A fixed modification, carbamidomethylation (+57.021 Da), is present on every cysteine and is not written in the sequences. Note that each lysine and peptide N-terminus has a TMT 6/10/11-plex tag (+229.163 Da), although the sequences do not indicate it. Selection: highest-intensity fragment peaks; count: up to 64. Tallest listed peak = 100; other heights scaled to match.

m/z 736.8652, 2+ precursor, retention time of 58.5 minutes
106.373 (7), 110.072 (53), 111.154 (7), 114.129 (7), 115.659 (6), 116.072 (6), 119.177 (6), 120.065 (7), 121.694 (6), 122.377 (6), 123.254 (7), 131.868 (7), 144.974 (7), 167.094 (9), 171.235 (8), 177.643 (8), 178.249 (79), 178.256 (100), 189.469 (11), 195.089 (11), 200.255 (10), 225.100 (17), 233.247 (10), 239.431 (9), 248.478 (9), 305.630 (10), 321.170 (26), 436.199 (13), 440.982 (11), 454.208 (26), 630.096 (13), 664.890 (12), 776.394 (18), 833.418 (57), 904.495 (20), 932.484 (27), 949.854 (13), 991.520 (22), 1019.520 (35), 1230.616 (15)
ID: GGFGGGGGGVSPGGHS
Confidence: 85%
Close rivals: something unlisted (15%)
Mods: only the fixed ones
Molecular formula: C59[13C]4H94N19[15N]O21
Precursor error: +10.3 ppm
Cleavages seen: 5 of 15
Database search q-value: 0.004
Protein match: TPM domain-containing protein (Dhaf_3077, B8G039)
Position in protein: 273-288
Fragment ions: imm. H at 110.072 | y2-H2O at 225.100 | y5-H2O at 436.199 | y5 at 454.208 | b8 at 776.394 | b9 at 833.418 | a10 at 904.495 | b10 at 932.484 | a11 at 991.520 | b11 at 1019.520 | b14 at 1230.616

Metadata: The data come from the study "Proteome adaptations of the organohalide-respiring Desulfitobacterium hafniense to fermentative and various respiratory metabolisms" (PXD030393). Sampled organism(s): Desulfitobacterium hafniense DCB-2. Sample details: strain: DCB-2; material: cells; extract: OFF-Gel peptide fraction; fraction: 10. Proteins were cut into peptides with trypsin. Spectra were recorded on Orbitrap Fusion Lumos using HCD fragmentation.